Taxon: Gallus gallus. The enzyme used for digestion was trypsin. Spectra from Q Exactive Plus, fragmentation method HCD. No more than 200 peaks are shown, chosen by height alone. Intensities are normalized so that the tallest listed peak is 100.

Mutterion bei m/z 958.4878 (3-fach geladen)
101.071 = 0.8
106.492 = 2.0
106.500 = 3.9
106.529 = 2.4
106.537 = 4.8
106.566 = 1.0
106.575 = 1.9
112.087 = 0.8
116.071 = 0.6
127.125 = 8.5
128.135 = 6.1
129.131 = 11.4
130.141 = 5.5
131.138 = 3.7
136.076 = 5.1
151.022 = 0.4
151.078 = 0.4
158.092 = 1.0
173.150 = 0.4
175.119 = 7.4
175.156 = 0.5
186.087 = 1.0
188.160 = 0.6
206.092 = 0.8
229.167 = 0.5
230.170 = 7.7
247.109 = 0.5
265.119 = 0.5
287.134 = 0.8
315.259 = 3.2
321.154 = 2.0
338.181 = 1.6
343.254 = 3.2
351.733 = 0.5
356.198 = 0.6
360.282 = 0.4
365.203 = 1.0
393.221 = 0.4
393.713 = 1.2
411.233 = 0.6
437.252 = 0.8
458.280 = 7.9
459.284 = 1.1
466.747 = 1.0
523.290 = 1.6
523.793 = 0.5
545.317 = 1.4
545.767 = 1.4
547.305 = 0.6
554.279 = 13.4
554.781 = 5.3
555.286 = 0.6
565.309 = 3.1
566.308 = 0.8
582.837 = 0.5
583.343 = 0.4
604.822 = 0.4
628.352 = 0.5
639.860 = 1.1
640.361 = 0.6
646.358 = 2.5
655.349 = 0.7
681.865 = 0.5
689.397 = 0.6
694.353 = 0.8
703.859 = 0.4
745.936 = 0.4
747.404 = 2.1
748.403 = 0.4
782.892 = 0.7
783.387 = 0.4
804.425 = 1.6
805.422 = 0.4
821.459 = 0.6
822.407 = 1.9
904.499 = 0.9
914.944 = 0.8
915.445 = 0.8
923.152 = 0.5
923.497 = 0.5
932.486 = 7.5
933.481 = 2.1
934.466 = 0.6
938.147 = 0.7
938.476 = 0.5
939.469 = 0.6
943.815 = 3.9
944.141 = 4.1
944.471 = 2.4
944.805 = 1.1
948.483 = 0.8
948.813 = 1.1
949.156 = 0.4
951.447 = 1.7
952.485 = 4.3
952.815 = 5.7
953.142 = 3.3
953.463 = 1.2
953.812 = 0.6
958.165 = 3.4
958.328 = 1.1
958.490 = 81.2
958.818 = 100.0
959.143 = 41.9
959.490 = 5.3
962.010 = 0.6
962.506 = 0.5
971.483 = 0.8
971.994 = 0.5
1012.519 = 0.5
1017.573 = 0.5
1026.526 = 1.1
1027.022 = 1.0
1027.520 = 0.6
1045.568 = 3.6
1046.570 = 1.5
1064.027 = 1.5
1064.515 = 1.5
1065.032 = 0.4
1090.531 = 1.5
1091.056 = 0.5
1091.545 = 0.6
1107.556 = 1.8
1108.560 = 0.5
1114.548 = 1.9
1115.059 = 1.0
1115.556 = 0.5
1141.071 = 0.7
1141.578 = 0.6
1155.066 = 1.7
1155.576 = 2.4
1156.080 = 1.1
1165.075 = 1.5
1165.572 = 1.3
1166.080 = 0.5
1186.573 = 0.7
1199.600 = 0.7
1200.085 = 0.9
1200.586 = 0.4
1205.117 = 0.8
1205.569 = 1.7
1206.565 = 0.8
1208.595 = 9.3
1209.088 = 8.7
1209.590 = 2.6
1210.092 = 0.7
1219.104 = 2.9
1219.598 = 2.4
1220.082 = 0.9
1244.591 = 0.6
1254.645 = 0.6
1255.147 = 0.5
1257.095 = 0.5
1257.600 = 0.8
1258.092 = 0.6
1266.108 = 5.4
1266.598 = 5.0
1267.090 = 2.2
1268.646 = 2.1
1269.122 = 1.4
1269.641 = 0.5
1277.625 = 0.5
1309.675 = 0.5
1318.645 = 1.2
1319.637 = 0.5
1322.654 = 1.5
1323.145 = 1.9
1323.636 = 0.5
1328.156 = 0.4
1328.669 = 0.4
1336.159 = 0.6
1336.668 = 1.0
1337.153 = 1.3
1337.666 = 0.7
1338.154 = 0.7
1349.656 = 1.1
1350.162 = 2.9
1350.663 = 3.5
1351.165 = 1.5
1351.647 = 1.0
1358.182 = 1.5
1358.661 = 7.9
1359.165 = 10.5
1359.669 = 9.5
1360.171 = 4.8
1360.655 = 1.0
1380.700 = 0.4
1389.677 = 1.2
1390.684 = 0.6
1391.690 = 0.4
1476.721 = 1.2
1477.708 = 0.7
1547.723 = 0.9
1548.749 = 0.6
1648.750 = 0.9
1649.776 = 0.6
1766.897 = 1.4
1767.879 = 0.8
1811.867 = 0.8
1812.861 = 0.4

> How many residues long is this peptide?
Peptide length = 23 residues.

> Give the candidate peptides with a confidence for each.
- [TMT6plex]-IDSTTGQIYTASALDREQEQVYR | 0.99

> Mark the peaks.
101.071  imm(Q)
112.087  imm(R-NH3)
127.125  tag reporter
128.135  tag reporter
129.131  tag reporter
130.141  tag reporter
131.138  tag reporter
136.076  imm(Y)
158.092  y1-NH3
175.119  y1
186.087  int GQ
230.170  whole tag
247.109  int YT-H2O
265.119  int YT
287.134  int TGQ
315.259  a1
321.154  y2-NH3
338.181  y2
343.254  b1
437.252  y3
458.280  b2
459.284  b2 isotope
545.317  b3
545.767  y8-NH3 2+
554.279  y8 2+
554.781  y8 2+ isotope
555.286  y8 2+ 2nd isotope
565.309  y4
566.308  y4 isotope
628.352  b4-H2O
646.358  b4
694.353  y5
703.859  y11 2+
747.404  b5
748.403  b5 isotope
782.892  y13 2+
783.387  y13 2+ isotope
804.425  b6
805.422  b6 isotope
822.407  y6
914.944  y15 2+
915.445  y15 2+ isotope
932.486  b7
933.481  b7 isotope
951.447  y7
952.485  parent-H2O 3+
952.815  parent-H2O 3+ isotope
953.142  parent-H2O 3+ 2nd isotope
958.490  parent 3+
958.818  parent 3+ isotope
962.010  b16 2+
962.506  b16 2+ isotope
971.483  y16 2+
1017.573  a8
1026.526  b17 2+
1027.022  b17 2+ isotope
1027.520  b17 2+ 2nd isotope
1045.568  b8
1046.570  b8 isotope
1064.027  y18 2+
1090.531  y8-NH3
1107.556  y8
1108.560  y8 isotope
1114.548  y19 2+
1115.059  y19 2+ isotope
1115.556  y19 2+ 2nd isotope
1155.066  b19 2+
1155.576  b19 2+ isotope
1156.080  b19 2+ 2nd isotope
1165.075  y20 2+
1165.572  y20 2+ isotope
1166.080  y20 2+ 2nd isotope
1199.600  y21-H2O 2+
1200.085  y21-NH3 2+
1200.586  y21-NH3 2+ isotope
1205.569  y9-NH3
1206.565  y9-NH3 isotope
1208.595  y21 2+
1209.088  y21 2+ isotope
1209.590  y21 2+ 2nd isotope
1210.092  y21 2+ 3rd isotope
1219.104  b20 2+
1219.598  b20 2+ isotope
1257.095  y22-H2O 2+
1257.600  y22-H2O 2+ isotope
1258.092  y22-H2O 2+ 2nd isotope
1266.108  y22 2+
1268.646  b21 2+
1309.675  b10
1318.645  y10-NH3
1350.162  b22 2+
1350.663  b22 2+ isotope
1351.165  b22 2+ 2nd isotope
1380.700  b11
1389.677  y11-NH3
1390.684  y11-NH3 isotope
1391.690  y11-NH3 2nd isotope
1476.721  y12-NH3
1547.723  y13-NH3
1766.897  b15
1811.867  y15-NH3
1812.861  y15-NH3 isotope

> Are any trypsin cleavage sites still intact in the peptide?
1 missed, following R16.